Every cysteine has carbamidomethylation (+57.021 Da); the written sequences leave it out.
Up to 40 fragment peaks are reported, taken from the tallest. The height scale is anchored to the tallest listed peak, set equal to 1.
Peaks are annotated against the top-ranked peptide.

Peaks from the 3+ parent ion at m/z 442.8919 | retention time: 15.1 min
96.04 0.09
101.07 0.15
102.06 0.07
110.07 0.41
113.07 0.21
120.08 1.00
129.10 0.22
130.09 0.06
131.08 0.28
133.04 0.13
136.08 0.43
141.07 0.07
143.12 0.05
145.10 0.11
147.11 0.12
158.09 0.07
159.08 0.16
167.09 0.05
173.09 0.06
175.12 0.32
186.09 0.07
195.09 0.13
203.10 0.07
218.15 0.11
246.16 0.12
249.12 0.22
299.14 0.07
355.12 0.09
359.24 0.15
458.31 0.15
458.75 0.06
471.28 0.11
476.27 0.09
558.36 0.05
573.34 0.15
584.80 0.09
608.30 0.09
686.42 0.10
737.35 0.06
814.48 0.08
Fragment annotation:
ion	m/z
immonium Q	101.07
immonium H	110.07
a2	131.08
immonium C(cam)	133.04
b2-H2O	141.07
y1-NH3	158.09
b2	159.08
y1	175.12
y2	246.16
int. CGH	355.12
y3	359.24
y4	458.31
y8(2+)	476.27
y5	573.34
y10(2+)	584.80
y6	686.42
y7	814.48
Proposed sequence: GTCGHQLDVLAR
Assignment confidence: confident, 99%
Elemental formula: C54H91N19O18S
Matched intensity: 43%
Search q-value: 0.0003
Neutral mass: 1325.654 Da
Residues the ladder does not order: G1-T2, C3-G4

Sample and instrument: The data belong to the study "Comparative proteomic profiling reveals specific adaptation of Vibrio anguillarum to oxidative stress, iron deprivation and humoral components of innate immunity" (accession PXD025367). The sample derives from Vibrio anguillarum. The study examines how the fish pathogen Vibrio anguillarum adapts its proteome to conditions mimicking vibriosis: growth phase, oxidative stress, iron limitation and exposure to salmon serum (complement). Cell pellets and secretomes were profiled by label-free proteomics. Protein cleavage by trypsin. Instrument: Q Exactive (fragmentation by HCD).